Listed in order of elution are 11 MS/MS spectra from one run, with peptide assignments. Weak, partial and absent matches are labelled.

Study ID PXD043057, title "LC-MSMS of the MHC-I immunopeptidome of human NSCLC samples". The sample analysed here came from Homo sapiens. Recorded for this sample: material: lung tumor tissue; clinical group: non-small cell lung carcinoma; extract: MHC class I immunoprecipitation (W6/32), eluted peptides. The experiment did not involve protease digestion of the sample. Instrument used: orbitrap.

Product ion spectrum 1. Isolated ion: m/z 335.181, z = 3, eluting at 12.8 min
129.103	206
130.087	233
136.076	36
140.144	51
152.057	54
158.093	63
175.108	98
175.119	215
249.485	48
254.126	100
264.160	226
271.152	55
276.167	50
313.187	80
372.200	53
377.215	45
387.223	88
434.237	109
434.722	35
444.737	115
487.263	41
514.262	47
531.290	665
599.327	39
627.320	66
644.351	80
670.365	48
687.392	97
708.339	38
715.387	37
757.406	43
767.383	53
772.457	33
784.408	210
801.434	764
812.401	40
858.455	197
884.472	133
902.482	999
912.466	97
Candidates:
- TTNRPGTTR (confidence 0.99)
Annotation:
y1-NH3: 158.09
a2: 175.11
y1: 175.12
internal-NR: 271.15
y2: 276.17
internal-TNR: 372.20
y3: 377.22
y4: 434.24
y5-NH3: 514.26
y5: 531.29
a6: 599.33
b6: 627.32
y6-NH3: 670.37
y6: 687.39
y7-NH3: 784.41
y7: 801.43
y8-H2O: 884.47
y8: 902.48

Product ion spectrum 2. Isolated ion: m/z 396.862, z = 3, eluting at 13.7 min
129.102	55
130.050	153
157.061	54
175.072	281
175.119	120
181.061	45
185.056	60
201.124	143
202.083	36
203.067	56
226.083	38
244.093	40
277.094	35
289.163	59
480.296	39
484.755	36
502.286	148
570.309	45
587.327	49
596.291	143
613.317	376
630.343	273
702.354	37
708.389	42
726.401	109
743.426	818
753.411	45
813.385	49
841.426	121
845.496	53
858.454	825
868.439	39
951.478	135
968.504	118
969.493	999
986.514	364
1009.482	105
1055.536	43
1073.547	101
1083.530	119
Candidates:
- DSQDIQGRNR (confidence 0.99)
Annotation:
a2: 175.07
y1: 175.12
b2-H2O: 185.06
b2: 203.07
internal-QD: 244.09
y2: 289.16
y8-H2O^2+: 484.76
y4: 502.29
y5-NH3: 613.32
y5: 630.34
y6-NH3: 726.40
y6: 743.43
y7-NH3: 841.43
y7: 858.45
y8-H2O: 968.50
y8-NH3: 969.49
y8: 986.51
y9-H2O: 1055.54
y9: 1073.55

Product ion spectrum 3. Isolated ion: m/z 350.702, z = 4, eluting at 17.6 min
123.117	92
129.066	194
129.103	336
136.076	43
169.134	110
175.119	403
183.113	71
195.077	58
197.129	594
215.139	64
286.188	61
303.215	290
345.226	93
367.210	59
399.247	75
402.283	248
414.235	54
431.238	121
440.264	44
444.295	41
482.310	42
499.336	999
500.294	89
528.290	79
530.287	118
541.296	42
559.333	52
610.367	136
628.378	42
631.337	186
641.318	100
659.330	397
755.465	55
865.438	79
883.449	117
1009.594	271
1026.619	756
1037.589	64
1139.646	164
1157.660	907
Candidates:
- EIMNRKEPVKR (confidence 0.99)
Annotation:
internal-PV-CO: 169.13
y1: 175.12
internal-PV: 197.13
a2: 215.14
y2-NH3: 286.19
y2: 303.22
internal-NRK: 399.25
y3: 402.28
y4-NH3: 482.31
y4: 499.34
internal-NRKE: 528.29
internal-MNRK: 530.29
y5-H2O: 610.37
y5: 628.38
b7-H2O: 883.45
y8-NH3: 1009.59
y8: 1026.62
y9-H2O: 1139.65
y9: 1157.66

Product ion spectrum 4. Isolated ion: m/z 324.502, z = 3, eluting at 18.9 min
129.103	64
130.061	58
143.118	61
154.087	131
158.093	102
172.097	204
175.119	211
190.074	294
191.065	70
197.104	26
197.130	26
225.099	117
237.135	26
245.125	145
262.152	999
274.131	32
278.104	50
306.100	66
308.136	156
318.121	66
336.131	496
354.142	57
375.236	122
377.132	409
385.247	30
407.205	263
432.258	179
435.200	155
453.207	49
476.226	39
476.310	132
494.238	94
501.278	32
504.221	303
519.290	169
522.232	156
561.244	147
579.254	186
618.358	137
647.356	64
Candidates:
- ESHVSGISR (confidence 0.99)
Annotation:
y1-NH3: 158.09
y1: 175.12
internal-SH-CO: 197.10
internal-SH: 225.10
internal-HV: 237.14
y2-NH3: 245.13
y2: 262.15
b3-H2O: 336.13
b3: 354.14
y3: 375.24
y4: 432.26
b4-H2O: 435.20
b4: 453.21
y5-H2O: 501.28
y5: 519.29
b5-H2O: 522.23
b6-H2O: 579.25
y6: 618.36

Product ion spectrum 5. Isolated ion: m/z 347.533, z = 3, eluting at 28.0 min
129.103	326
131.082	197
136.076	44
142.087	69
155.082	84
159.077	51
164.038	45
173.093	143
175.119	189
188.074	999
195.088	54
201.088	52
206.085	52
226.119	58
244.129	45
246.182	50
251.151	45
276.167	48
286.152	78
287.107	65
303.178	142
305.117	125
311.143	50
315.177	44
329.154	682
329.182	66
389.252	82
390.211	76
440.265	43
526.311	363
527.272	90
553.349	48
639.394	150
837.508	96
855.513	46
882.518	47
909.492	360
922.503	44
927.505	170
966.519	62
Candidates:
- SADKIHITR (confidence 0.99)
Annotation:
a2: 131.08
b2: 159.08
y1: 175.12
y2: 276.17
y3: 389.25
y4: 526.31
y5: 639.39
y7: 882.52

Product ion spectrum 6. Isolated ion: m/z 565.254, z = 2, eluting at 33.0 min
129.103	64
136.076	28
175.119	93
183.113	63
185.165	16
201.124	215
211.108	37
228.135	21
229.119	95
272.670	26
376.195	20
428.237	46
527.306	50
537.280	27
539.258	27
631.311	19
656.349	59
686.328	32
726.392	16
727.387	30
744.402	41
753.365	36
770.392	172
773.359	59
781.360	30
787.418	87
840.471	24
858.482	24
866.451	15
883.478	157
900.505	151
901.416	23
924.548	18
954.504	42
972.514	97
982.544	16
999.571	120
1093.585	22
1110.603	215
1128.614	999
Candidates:
- NNQSFYSNR (confidence 0.90)
Annotation:
Imm-Y: 136.08
y1: 175.12
y3: 376.20
y4: 539.26
y5: 686.33
y6: 773.36
y7: 901.42
Apparently also in the isolation window: EVLNEVNRR [z=2] - b2 229.12, y6 787.42, y7 900.51, b8 954.50, y8 999.57

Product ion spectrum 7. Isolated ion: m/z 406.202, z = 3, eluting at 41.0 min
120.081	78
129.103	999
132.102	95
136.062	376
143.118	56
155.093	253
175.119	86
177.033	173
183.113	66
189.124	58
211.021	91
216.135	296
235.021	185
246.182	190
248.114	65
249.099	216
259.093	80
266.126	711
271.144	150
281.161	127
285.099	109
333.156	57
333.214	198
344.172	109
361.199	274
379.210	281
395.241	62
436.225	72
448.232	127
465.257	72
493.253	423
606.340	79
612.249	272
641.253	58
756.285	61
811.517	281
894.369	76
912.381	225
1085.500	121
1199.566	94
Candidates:
- QEREDDRVGL (confidence 0.60)
- another sequence or form (confidence 0.40)
Annotation:
y1: 132.10
y2: 189.12
b5-NH3: 641.25
b6-NH3: 756.29
b7-NH3: 912.38
b9: 1085.50

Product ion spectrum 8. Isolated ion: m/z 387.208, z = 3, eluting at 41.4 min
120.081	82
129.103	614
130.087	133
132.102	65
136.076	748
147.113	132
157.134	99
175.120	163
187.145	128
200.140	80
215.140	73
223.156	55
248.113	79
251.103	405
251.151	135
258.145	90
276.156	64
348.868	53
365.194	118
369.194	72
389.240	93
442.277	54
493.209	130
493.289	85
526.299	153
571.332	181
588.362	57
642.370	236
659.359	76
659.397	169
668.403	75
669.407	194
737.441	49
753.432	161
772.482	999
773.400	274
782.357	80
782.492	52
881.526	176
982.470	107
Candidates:
- DYKNIHLEK (confidence 0.99)
Annotation:
y1-H2O: 129.10
y1-NH3: 130.09
Imm-Y: 136.08
y1: 147.11
a2: 251.10
y2-H2O: 258.15
y2: 276.16
y8^3+: 348.87
internal-NIH: 365.19
y3: 389.24
internal-KNIH: 493.29
y4: 526.30
y6: 753.43
y7: 881.53

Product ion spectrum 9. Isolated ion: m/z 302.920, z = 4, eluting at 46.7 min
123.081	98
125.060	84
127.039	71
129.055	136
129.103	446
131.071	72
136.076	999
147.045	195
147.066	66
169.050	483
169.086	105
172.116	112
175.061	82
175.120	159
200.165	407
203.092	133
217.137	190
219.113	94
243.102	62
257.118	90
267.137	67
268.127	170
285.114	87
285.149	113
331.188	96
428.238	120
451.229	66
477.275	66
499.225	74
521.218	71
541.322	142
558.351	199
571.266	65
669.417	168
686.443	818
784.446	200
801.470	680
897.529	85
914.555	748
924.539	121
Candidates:
- YMLDKINRR (confidence 0.99)
Annotation:
Imm-Y: 136.08
y1: 175.12
y3-NH3: 428.24
y4-NH3: 541.32
y4: 558.35
y5-NH3: 669.42
y5: 686.44
y6-NH3: 784.45
y6: 801.47
y7-NH3: 897.53
y7: 914.56

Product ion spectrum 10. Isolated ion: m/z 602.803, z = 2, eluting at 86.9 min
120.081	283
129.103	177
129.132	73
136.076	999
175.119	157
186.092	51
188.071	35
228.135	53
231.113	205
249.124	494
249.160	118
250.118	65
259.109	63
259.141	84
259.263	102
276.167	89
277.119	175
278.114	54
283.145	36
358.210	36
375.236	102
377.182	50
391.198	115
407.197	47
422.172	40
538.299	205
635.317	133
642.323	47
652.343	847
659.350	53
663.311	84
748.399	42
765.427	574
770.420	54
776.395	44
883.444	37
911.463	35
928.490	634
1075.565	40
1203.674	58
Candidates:
- EFYINYVTR (confidence 0.99)
Annotation:
Imm-F: 120.08
Imm-Y: 136.08
y1: 175.12
internal-IN: 228.14
a2: 249.12
internal-NY-CO: 250.12
b2-H2O: 259.11
y2-NH3: 259.14
y2: 276.17
b2: 277.12
internal-NY: 278.11
y3-NH3: 358.21
y3: 375.24
internal-NYV: 377.18
internal-YIN: 391.20
b3-H2O: 422.17
y4: 538.30
y5-NH3: 635.32
y5: 652.34
y6-NH3: 748.40
y6: 765.43
y7-NH3: 911.46
y7: 928.49
y8: 1075.57

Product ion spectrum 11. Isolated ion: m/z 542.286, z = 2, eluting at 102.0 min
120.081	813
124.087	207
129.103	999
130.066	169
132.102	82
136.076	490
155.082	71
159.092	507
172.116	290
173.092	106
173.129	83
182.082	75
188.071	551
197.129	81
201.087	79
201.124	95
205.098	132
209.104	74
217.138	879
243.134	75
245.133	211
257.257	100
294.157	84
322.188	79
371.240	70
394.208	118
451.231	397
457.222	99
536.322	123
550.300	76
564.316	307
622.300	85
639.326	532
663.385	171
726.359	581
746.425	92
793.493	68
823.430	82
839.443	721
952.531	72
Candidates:
- MIISPGRYF (confidence 0.99)
Annotation:
Imm-F: 120.08
Imm-Y: 136.08
internal-PG: 155.08
internal-IS-CO: 173.13
internal-IS: 201.12
a2: 217.14
b2: 245.13
b8-NH3^2+: 451.23
y5-NH3: 622.30
y5: 639.33
y6: 726.36
y7: 839.44
y8: 952.53